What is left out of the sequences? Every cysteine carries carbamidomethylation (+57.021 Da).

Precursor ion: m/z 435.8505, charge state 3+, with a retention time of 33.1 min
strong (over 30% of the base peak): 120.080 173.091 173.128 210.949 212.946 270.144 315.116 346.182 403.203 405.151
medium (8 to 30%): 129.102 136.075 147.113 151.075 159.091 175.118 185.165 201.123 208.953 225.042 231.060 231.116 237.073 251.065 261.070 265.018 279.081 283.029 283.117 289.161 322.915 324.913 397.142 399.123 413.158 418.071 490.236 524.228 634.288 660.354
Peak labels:
y1: 175.118
y3: 289.161
y4: 403.203
Leading candidate: [-17.0265]-QCDNPHPANGGR [highly likely, 90%]
Modifications: cyclisation to pyroglutamate on the N-terminus; Error: -1.5 ppm; Share of listed intensity explained: 10%; Measured neutral mass: 1304.530 Da; Residues the ladder does not order: Q1-A8

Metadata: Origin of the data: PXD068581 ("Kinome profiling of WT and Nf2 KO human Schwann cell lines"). Taxonomy: Homo sapiens. The enzyme used for digestion was trypsin. Setup: Q Exactive HF, HCD.